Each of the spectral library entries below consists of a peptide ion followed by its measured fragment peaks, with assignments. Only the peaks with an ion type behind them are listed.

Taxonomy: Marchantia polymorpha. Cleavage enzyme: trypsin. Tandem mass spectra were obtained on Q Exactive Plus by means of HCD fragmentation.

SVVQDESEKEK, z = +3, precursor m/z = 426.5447
(101.071,60) [Imm-Q]
(102.055,43) [Imm-E]
(129.102,229) [y1-H2O]
(130.086,78) [y1-NH3]
(147.112,137) [y1]
(159.112,999) [a2]
(169.097,27) [b2-H2O]
(187.107,237) [b2]
(228.134,104) [VQ internal]
(244.091,28) [QD internal]
(258.144,34) [y2-H2O]
(276.155,27) [y2]
(343.161,46) [VQD internal]
(404.248,36) [y3]
(432.699,30) [y7 2+]
(487.723,179) [y8-H2O 2+]
(488.217,274) [y8-NH3 2+]
(496.731,95) [y8 2+]
(546.263,184) [y9 2+]
(620.321,60) [y5]
(749.362,40) [y6]
(864.390,314) [y7]
(975.416,50) [y8-NH3]
(992.444,43) [y8]
P(correct): 99%

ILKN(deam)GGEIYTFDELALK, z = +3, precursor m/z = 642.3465
(102.055,82) [Imm-E]
(120.081,410) [Imm-F]
(129.102,360) [y1-H2O]
(130.086,72) [y1-NH3]
(136.075,999) [Imm-Y]
(147.112,179) [y1]
(157.133,42) [LA-CO internal]
(185.128,47) [LA internal]
(199.180,174) [a2]
(215.139,38) [EI-CO internal]
(221.128,134) [TF-CO internal]
(227.175,68) [b2]
(237.123,80) [YT-CO internal]
(242.185,52) [y2-H2O]
(243.132,47) [EI internal]
(244.092,49) [GGE internal]
(247.108,35) [YT-H2O internal]
(249.123,64) [TF internal]
(260.196,101) [y2]
(263.102,36) [FD internal]
(265.118,57) [YT internal]
(300.153,46) [GEI internal]
(331.233,122) [y3]
(358.158,68) [DEL internal]
(359.119,88) [N(deam)GGE internal]
(444.316,79) [y4]
(505.229,36) [FDEL internal]
(541.281,39) [y9-H2O 2+]
(573.362,96) [y5]
(688.385,308) [y6]
(695.367,38) [b7-H2O]
(713.382,304) [b7]
(808.452,40) [b8-H2O]
(826.467,221) [b8]
(835.454,348) [y7]
(840.921,39) [y15-H2O 2+]
(936.501,394) [y8]
(989.531,56) [b9]
(1081.556,59) [y9-H2O]
(1099.566,155) [y9]
P(correct): 90%

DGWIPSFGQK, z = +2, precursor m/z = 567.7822
(120.081,70) [Imm-F]
(129.102,37) [y1-H2O]
(147.112,40) [y1]
(159.091,999) [Imm-W]
(173.055,20) [b2]
(244.108,46) [GW internal]
(258.145,21) [y2-NH3]
(275.171,22) [y2]
(331.138,44) [a3]
(332.195,66) [y3]
(341.124,105) [b3-H2O]
(359.134,466) [b3]
(389.183,21) [PSFG internal]
(472.220,42) [b4]
(479.261,72) [y4]
(517.240,53) [PSFGQ internal]
(645.333,40) [y6-H2O]
(646.321,34) [y6-NH3]
(663.345,950) [y6]
(776.429,226) [y7]
P(correct): 99%